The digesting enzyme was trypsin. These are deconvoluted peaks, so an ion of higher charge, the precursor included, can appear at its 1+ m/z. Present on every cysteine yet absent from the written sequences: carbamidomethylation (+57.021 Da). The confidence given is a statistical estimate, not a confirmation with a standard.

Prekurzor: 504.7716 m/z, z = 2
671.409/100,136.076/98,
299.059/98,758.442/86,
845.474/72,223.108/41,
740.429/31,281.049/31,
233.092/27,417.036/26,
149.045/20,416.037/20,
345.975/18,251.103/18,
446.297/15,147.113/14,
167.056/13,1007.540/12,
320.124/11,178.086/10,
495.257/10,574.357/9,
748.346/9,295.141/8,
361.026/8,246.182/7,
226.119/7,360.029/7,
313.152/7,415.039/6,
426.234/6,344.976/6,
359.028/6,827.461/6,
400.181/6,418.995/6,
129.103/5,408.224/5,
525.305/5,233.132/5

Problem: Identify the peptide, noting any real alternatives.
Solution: YSSPQSIVK, probability 0.99

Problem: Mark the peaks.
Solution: 129.103 [y1-18], 136.076 [imm(Y)], 147.113 [y1], 223.108 [a2], 226.119 [internal PQ], 233.092 [b2-18], 246.182 [y2], 251.103 [b2], 295.141 [internal SPQ-18], 313.152 [internal SPQ], 320.124 [b3-18], 400.181 [internal SSPQ], 426.234 [internal PQSI], 446.297 [y4], 525.305 [internal PQSIV], 574.357 [y5], 671.409 [y6], 740.429 [y7-18], 758.442 [y7], 827.461 [y8-18], 845.474 [y8]

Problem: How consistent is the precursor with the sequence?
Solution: The error is -0.1 ppm, given a calculated m/z of 504.7717.

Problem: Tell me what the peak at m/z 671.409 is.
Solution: The ion observed at m/z 671.409 is y6. It represents the last 6 residues (PQSIVK), charge 1+.

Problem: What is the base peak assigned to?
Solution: At m/z 671.409: y6, corresponding to the last 6 residues (PQSIVK), charge 1+.

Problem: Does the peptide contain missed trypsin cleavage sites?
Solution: No missed cleavages.